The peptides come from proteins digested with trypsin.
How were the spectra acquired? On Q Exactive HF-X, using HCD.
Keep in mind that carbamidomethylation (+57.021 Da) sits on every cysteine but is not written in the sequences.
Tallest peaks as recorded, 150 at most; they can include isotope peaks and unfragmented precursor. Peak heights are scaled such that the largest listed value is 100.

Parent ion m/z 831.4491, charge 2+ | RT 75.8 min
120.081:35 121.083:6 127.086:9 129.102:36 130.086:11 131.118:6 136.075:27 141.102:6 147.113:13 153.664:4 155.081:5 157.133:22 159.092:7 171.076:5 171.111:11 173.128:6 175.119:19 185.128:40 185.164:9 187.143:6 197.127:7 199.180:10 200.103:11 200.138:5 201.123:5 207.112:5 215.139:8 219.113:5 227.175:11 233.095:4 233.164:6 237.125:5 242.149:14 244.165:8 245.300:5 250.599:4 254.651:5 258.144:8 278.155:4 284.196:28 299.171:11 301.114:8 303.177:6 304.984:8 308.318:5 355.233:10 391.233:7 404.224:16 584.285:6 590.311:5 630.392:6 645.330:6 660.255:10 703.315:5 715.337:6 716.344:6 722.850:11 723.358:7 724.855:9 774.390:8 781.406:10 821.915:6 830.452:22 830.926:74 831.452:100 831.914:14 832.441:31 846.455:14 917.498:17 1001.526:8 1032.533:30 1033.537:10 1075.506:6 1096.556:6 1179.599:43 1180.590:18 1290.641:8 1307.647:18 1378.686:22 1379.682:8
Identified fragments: 175.12 y(1)+, 303.18 y(2)+, 404.22 y(3)+, 630.39 y(5)+, 917.50 y(8)+, 1032.53 y(9)+, 1179.60 y(10)+, 1307.65 y(11)+, 1378.69 y(12)+, 185.13 b(2)+, 284.20 b(3)+, 355.23 b(4)+, 1290.64 y(11)-NH3+, 645.33 y(11)-H2O++, 157.13 a(2)+, 171.11 int. VA, 187.14 int. IT-CO, 197.13 int. IT-H2O, 199.18 int. LI-CO, 200.10 int. AQ, 215.14 int. IT, 227.18 int. LI, 299.17 int. VAQ, 120.08 imm F, 121.08 imm F isotope, 1033.54 y(9)+ isotope, 1379.68 y(12)+ isotope
Peptide candidates:
1) AIVAQFDASELITQR, very strong, 99%
Mods: none
Theoretical neutral mass: 1660.8784 Da
Cleavages seen: 10 of 14
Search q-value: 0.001
Measured neutral mass: 1660.884 Da